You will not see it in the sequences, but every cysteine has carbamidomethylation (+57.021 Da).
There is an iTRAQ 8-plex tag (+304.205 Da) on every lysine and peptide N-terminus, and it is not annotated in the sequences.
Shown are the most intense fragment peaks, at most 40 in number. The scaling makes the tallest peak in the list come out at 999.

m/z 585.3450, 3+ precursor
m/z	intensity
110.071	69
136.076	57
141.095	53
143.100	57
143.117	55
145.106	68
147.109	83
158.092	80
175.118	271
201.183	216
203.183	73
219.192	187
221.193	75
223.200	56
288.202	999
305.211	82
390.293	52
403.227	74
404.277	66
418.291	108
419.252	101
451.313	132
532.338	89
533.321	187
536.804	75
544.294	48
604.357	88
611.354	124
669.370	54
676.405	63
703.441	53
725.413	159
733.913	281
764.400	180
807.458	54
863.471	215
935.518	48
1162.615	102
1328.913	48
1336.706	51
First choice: IDAVTKDDIR [secure, 99%]
Elemental formula: C62[13C]14H132N20[15N]2O24; Theoretical neutral mass: 1753.0195 Da; Matched intensity: 52%; From protein: mitochondrial processing peptidase (PHATRDRAFT_20787, B7G150); Protein positions: 426-435; Neutral mass: 1753.013 Da; Residues whose order the peaks leave open: V4-D7
Fragment ions:
110.071	69	n/a
136.076	57	n/a
141.095	53	n/a
143.100	57	n/a
143.117	55	n/a
145.106	68	n/a
147.109	83	n/a
158.092	80	y_1-NH3
175.118	271	y_1
201.183	216	n/a
203.183	73	n/a
219.192	187	n/a
221.193	75	n/a
223.200	56	n/a
288.202	999	y_2
305.211	82	tag ion
390.293	52	a_1
403.227	74	y_3
404.277	66	n/a
418.291	108	b_1
419.252	101	n/a
451.313	132	n/a
532.338	89	n/a
533.321	187	b_2
536.804	75	n/a
544.294	48	n/a
604.357	88	b_3
611.354	124	y_8++
669.370	54	n/a
676.405	63	b_7++
703.441	53	n/a
725.413	159	n/a
733.913	281	b_8++
764.400	180	internal TKDD
807.458	54	n/a
863.471	215	n/a
935.518	48	n/a
1162.615	102	n/a
1328.913	48	n/a
1336.706	51	n/a

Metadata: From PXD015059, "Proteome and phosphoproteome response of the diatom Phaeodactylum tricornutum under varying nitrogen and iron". Sample from Phaeodactylum tricornutum. Experimental condition: material: cells. The proteins were cleaved with trypsin. The instrument in this experiment was LTQ Orbitrap Velos.